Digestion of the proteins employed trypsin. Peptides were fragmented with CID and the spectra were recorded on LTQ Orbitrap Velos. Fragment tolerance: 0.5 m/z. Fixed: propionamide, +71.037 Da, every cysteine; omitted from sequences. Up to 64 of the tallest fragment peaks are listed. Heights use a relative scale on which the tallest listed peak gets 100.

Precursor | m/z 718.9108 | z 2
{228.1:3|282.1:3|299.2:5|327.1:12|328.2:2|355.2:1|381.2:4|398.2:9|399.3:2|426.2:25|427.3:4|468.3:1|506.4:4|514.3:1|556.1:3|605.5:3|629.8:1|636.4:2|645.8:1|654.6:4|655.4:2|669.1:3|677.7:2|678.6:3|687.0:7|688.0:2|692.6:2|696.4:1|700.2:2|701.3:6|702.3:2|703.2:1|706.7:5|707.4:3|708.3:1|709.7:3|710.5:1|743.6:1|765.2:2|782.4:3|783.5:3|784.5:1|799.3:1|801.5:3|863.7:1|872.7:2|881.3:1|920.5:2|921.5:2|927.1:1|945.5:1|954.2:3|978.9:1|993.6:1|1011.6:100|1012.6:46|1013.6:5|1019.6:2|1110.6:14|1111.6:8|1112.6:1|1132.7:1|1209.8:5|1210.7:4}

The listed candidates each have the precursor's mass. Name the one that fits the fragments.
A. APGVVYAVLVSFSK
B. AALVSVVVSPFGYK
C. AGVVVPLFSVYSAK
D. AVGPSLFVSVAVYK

Chosen: C (AGVVVPLFSVYSAK). Matched b and y ions per candidate: 5 for A, 3 for B, 15 for C and 5 for D.

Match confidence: almost certain, 99%
Annotated peaks: y4 468.3; y7 801.5; y9 1011.6; y10 1110.6; y11 1209.8; y11^2+ 605.5; b3 228.1; b4 327.1; b5 426.2; b8 783.5; a4 299.2; a5 398.2; b5 13C 427.3; y9 13C 1012.6; y10 13C 1111.6; y11 13C 1210.7